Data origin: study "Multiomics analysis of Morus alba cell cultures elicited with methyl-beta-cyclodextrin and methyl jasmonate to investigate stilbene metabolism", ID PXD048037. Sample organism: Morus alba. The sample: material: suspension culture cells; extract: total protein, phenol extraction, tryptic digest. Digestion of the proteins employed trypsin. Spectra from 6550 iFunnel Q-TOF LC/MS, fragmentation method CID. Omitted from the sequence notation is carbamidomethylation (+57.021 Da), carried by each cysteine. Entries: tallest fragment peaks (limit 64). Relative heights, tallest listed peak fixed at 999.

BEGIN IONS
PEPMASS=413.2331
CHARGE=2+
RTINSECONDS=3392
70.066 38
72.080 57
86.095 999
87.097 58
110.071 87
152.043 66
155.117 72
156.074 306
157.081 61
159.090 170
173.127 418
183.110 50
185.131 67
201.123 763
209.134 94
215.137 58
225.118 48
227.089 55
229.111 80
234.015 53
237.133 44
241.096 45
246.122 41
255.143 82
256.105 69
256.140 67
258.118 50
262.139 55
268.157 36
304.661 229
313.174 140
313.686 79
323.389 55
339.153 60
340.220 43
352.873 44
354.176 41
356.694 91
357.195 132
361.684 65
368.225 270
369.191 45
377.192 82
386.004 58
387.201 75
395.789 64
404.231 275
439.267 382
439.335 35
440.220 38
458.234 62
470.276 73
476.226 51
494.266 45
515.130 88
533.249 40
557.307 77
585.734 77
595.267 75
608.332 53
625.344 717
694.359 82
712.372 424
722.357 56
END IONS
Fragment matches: 156.074 = y1, 255.143 = y2, 368.225 = y3, 439.267 = y4, 625.344 = y5, 313.174 = y5++, 712.372 = y6, 356.694 = y6++, 201.123 = b2, 387.201 = b3, 458.234 = b4, 237.133 = y2-H2O, 694.359 = y6-H2O, 183.110 = b2-H2O, 369.191 = b3-H2O, 440.220 = b4-H2O, 173.127 = a2, 404.231 = prec-H2O++, 470.276 = internal WALV, 72.080 = imm(V), 86.095 = imm(L/I), 110.071 = imm(H), 159.090 = imm(W)
Rank 1: LSWALVH (confidence 99%)
Mods: none
Mass error: -3.4 ppm
Matched intensity: 68%
Bonds covered: 6 of 6
Cleavage: one end was not made by the enzyme